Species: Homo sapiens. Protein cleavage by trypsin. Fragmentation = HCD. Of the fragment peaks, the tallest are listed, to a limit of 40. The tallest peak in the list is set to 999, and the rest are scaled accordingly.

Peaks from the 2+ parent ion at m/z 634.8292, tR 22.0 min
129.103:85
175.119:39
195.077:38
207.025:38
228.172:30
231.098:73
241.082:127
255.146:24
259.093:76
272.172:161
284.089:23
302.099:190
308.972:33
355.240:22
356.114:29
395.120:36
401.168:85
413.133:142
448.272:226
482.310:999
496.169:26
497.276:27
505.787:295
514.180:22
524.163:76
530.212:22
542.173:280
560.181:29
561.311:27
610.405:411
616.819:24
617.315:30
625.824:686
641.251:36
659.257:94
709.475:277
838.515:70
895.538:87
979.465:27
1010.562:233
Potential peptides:
* EEN(deam)GEVKPLPR, 0.99
Mods: deamidation on N3; Chemical formula: C54H89N15O20; Source protein: Lysine-specific demethylase RSBN1L (RSBN1L, Q6PCB5); Protein positions: 185-195; Organism: Homo sapiens; Precursor neutral mass: 1267.644 Da; Order taken from the database: P8-L9
Peak labels:
- 482.310: y4
- 625.824: prec-H2O^2+
- 610.405: y5
- 505.787: y9^2+
- 542.173: b5-H2O
- 709.475: y6
- 1010.562: y9
- 448.272: y8^2+
- 302.099: internal EN(deam)G
- 272.172: y2
- 413.133: b4-H2O
- 241.082: b2-H2O
- 659.257: b6
- 895.538: y8
- 401.168: internal N(deam)GEV
- 259.093: b2
- 231.098: a2
- 838.515: y7
- 175.119: y1
- 228.172: internal VK
- 356.114: b3-H2O
- 560.181: b5
- 497.276: y9-NH3^2+
- 255.146: y2-NH3
- 284.089: internal EN(deam)G-H2O
- 355.240: y6^2+